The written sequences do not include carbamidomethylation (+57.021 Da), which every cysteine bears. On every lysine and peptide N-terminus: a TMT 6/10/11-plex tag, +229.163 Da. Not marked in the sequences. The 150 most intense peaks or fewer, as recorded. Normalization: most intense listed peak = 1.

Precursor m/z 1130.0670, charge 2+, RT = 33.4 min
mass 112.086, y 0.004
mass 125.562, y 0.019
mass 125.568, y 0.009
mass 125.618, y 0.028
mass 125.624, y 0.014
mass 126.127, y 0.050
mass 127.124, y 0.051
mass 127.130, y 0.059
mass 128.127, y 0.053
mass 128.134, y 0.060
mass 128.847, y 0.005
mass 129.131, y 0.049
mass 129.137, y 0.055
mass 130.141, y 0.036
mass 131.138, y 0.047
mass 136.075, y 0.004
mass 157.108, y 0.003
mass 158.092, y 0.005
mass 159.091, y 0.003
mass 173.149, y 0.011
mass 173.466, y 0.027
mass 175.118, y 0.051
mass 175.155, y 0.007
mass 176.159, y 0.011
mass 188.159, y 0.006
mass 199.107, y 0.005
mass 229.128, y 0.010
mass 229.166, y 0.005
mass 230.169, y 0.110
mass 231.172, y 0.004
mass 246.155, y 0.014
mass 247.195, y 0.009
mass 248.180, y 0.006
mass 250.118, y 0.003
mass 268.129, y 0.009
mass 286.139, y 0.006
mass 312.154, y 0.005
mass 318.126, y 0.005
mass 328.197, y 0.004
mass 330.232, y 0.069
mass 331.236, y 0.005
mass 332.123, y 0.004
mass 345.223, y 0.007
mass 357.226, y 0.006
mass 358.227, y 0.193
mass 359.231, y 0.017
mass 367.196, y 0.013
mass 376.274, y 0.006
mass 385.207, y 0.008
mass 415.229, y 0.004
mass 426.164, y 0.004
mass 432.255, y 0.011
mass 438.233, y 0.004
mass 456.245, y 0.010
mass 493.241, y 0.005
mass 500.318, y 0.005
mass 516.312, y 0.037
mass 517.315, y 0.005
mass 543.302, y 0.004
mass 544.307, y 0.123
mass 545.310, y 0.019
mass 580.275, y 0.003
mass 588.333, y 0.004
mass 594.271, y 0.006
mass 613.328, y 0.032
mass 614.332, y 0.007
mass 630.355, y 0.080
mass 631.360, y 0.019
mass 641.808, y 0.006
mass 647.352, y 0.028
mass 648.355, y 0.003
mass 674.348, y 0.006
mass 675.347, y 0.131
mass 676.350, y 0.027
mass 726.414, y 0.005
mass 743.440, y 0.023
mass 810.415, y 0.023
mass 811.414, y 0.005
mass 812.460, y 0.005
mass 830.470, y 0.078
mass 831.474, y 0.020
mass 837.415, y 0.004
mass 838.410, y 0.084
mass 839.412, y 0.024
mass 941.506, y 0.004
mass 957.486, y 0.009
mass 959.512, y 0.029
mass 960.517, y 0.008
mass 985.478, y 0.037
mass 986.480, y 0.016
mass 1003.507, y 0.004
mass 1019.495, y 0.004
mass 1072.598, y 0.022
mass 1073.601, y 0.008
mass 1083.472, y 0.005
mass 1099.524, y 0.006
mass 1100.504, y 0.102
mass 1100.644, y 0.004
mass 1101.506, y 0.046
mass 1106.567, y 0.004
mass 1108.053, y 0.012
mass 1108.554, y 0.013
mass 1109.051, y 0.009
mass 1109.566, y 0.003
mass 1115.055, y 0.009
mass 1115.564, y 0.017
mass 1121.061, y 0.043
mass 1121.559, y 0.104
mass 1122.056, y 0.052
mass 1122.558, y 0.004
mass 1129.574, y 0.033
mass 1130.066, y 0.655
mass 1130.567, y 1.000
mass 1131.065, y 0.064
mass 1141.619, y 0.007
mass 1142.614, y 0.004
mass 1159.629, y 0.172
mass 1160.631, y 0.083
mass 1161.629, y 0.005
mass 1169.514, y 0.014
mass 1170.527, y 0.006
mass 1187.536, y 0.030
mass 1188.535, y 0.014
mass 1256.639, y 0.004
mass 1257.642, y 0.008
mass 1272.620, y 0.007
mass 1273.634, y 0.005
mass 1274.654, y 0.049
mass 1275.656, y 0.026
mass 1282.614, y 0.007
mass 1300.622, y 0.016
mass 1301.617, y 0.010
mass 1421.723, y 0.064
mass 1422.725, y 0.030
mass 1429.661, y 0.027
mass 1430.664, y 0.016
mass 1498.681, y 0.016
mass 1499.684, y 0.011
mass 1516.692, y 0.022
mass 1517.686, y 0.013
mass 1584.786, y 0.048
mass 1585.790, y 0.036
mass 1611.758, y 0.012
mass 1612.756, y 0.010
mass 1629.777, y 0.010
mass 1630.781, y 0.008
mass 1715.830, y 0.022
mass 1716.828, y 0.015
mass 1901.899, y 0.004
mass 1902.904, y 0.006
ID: QWMYFDSLESLPTSVAR, secure, 99%
Modified residues: only the fixed ones
Precursor mass error: -2.2 ppm
Intensity explained: 93%
Source protein: peptidylprolyl isomerase (CTHT_0030680, G0S447)
Position in protein: 543-559
Measured neutral mass: 2258.119 Da
Peak assignments:
112.086 immonium R-NH3
126.127 reporter
127.124 reporter
127.130 reporter
128.127 reporter
128.134 reporter
129.131 reporter
129.137 reporter
130.141 reporter
131.138 reporter
136.075 immonium Y
157.108 y1-H2O
158.092 y1-NH3
159.091 immonium W
175.118 y1
199.107 int PT
229.128 y2-NH3
230.169 tag ion
231.172 tag ion 13C
246.155 y2
268.129 int PTS-H2O
286.139 int PTS
318.126 int WM
328.197 y3-NH3
330.232 a1
331.236 a1 13C
345.223 y3
358.227 b1
359.231 b1 13C
385.207 int PTSV
415.229 y4-NH3
426.164 int YFD
432.255 y4
456.245 int PTSVA
516.312 a2
517.315 a2 13C
544.307 b2
545.310 b2 13C
613.328 y6-NH3
614.332 y6-NH3 13C
630.355 y6
631.360 y6 13C
647.352 a3
648.355 a3 13C
675.347 b3
676.350 b3 13C
726.414 y7-NH3
743.440 y7
810.415 a4
811.414 a4 13C
812.460 y8-H2O
830.470 y8
831.474 y8 13C
838.410 b4
839.412 b4 13C
941.506 y9-H2O
957.486 a5
959.512 y9
960.517 y9 13C
985.478 b5
986.480 b5 13C
1072.598 y10
1073.601 y10 13C
1083.472 b6-NH3
1100.504 b6
1101.506 b6 13C
1121.061 p-H2O²⁺
1121.559 p-NH3²⁺
1122.056 p-NH3²⁺ 13C
1122.558 p-NH3²⁺ 13C2
1130.066 p²⁺
1130.567 p²⁺ 13C
1131.065 p²⁺ 13C2
1141.619 y11-H2O
1142.614 y11-H2O 13C
1159.629 y11
1160.631 y11 13C
1161.629 y11 13C2
1187.536 b7
1188.535 b7 13C
1256.639 y12-H2O
1272.620 a8
1273.634 a8 13C
1274.654 y12
1275.656 y12 13C
1282.614 b8-H2O
1300.622 b8
1301.617 b8 13C
1421.723 y13
1422.725 y13 13C
1429.661 b9
1430.664 b9 13C
1498.681 b10-H2O
1499.684 b10-H2O 13C
1516.692 b10
1517.686 b10 13C
1584.786 y14
1585.790 y14 13C
1611.758 b11-H2O
1612.756 b11-H2O 13C
1629.777 b11
1630.781 b11 13C
1715.830 y15
1716.828 y15 13C
1901.899 y16
1902.904 y16 13C

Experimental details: Sample species: Thermochaetoides thermophila. Experimental condition: strain: CGMCC 3.17990; material: mycelium; medium: CCM medium; time: 3 days growth; temperature: 30, 50 and 55 °C mixed in one TMT set; fraction: 13. Enzymatic digestion was performed using trypsin. Fragmentation by HCD; spectra measured on Q Exactive Plus.